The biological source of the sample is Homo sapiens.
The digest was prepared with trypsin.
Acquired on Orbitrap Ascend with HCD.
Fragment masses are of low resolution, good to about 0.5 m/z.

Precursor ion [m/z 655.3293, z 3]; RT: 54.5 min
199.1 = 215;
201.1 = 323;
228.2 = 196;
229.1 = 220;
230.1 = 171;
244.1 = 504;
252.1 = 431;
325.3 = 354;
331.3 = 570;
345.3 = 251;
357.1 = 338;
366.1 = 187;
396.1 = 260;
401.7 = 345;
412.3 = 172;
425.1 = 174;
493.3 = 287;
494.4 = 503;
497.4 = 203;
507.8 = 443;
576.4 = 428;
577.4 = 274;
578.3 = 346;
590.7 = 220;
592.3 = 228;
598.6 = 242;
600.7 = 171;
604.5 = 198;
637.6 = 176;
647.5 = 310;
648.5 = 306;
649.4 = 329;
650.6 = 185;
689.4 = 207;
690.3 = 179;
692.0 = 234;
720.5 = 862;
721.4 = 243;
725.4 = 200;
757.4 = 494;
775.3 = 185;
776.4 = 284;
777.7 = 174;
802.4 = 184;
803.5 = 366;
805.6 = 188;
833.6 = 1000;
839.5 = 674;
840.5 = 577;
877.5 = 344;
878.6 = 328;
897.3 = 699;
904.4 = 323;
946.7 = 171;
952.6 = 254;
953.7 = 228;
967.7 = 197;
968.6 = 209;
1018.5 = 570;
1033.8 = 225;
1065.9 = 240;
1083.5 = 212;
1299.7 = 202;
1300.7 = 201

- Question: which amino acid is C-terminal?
  Lysine (K)

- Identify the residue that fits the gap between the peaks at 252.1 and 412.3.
  The two peaks differ by 160.2; this matches cysteine (C) with carbamidomethylation, residue mass 160.0.

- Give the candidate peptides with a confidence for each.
  VQAHAAAALINFTEDC[Carbamidomethyl]PK[Label:13C(6)15N(2)]
How sure: firm
Other possibilities: nothing close

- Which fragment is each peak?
  228.2 -> b2, 252.1 -> y2, 325.3 -> b7++, 412.3 -> y3, 578.3 -> b6, 604.5 -> b12++, 649.4 -> b7, 720.5 -> b8, 721.4 -> b8 iso1, 757.4 -> y6, 833.6 -> y15++ or b9, 904.4 -> y7, 946.7 -> b10, 1018.5 -> y8

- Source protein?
  Importin-5 (IPO5, O00410), residues 458 to 475.

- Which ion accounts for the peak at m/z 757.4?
  The identity of the m/z 757.4 peak is y6: the last 6 residues (TEDCPK), charge 1+.